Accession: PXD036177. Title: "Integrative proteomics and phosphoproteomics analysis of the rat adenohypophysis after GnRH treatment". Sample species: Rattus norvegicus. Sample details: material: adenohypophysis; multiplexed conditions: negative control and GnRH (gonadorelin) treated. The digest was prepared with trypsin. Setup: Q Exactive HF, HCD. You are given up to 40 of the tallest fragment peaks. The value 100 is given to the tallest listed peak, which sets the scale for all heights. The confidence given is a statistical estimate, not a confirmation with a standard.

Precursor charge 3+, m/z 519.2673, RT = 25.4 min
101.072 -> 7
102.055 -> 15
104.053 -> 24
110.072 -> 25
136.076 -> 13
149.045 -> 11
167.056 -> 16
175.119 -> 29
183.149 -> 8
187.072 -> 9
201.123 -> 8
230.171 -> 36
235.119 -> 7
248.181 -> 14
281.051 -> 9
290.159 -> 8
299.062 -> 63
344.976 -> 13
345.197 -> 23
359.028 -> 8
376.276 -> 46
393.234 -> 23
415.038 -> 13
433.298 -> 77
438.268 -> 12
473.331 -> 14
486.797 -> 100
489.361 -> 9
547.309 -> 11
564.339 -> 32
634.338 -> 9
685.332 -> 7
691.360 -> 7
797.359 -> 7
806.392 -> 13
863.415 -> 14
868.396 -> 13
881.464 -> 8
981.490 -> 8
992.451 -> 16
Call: [TMT6plex]-YPGSGDGEMGK[TMT6plex]
Estimated confidence: 99%
Modifications: a TMT 6/10/11-plex tag on the N-terminus and a TMT 6/10/11-plex tag on K11 | Intensity explained: 43% | Protein: GDP-mannose 4,6 dehydratase (Gmds, F7FFK9) | Species: Rattus norvegicus | Observed mass: 1554.780 Da
Peak identities:
101.072 -> 7 none
102.055 -> 15 immonium E
104.053 -> 24 immonium M
110.072 -> 25 none
136.076 -> 13 immonium Y
149.045 -> 11 none
167.056 -> 16 none
175.119 -> 29 none
183.149 -> 8 none
187.072 -> 9 none
201.123 -> 8 none
230.171 -> 36 tag ion
235.119 -> 7 none
248.181 -> 14 none
281.051 -> 9 none
290.159 -> 8 none
299.062 -> 63 none
344.976 -> 13 none
345.197 -> 23 none
359.028 -> 8 none
376.276 -> 46 y1
393.234 -> 23 b1
415.038 -> 13 none
433.298 -> 77 y2
438.268 -> 12 none
473.331 -> 14 none
486.797 -> 100 none
489.361 -> 9 none
547.309 -> 11 b3
564.339 -> 32 y3
634.338 -> 9 b4
685.332 -> 7 none
691.360 -> 7 b5
797.359 -> 7 none
806.392 -> 13 b6
863.415 -> 14 b7
868.396 -> 13 none
881.464 -> 8 none
981.490 -> 8 none
992.451 -> 16 b8